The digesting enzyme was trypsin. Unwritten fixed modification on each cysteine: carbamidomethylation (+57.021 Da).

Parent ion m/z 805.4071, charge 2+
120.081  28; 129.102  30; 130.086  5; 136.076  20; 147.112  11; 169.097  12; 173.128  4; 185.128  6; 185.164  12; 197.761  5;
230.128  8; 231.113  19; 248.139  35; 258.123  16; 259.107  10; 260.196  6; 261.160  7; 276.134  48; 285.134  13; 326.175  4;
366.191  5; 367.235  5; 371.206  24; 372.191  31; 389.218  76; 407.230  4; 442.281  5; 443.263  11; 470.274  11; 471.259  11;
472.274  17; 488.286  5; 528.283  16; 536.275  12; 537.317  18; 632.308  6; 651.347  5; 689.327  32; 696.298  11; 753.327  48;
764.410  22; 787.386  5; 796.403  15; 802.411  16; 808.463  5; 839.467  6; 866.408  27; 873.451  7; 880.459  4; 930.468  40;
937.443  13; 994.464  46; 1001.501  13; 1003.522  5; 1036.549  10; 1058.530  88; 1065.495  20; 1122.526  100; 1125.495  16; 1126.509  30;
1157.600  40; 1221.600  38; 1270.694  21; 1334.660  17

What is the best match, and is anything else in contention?
QFLVGAGAIGCEM[Oxidation]LK
Confidence: 99%

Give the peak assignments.
y1 (147.112) | y2 (260.196) | y3 (407.230) | y4 (536.275) | y5 (696.298) | y6 (753.327) | y7 (866.408) | y8 (937.443) | y9 (994.464) | y10 (1065.495) | y11 (1122.526) | y12 (1221.600) | y13 (1334.660) | b2 (276.134) | b3 (389.218) | b4 (488.286) | y1-H2O (129.102) | y1-NH3 (130.086) | y4-CH4SO (472.274) | y5-CH4SO (632.308) | y6-CH4SO (689.327) | y7-CH4SO (802.411) | y8-CH4SO (873.451) | y9-CH4SO (930.468) | y10-CH4SO (1001.501) | y11-CH4SO (1058.530) | y12-CH4SO (1157.600) | b2-H2O (258.123) | b2-NH3 (259.107) | b3-H2O (371.206) | b3-NH3 (372.191) | b4-H2O (470.274) | b4-NH3 (471.259) | b5-NH3 (528.283) | b9-H2O (839.467) | a2 (248.139) | precursor-H2O^2+ (796.403) | int AI (185.128) | int FL (261.160) | imm. F (120.081)

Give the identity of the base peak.
At m/z 1122.526 the ion is y11, which denotes the last 11 residues (GAGAIGCEMLK), charge 1+.

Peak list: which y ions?
y1, y2, y3, y4, y5, y6, y7, y8, y9, y10, y11, y12 and y13.

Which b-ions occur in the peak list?
b2, b3 and b4.

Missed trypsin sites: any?
Missed sites: 0.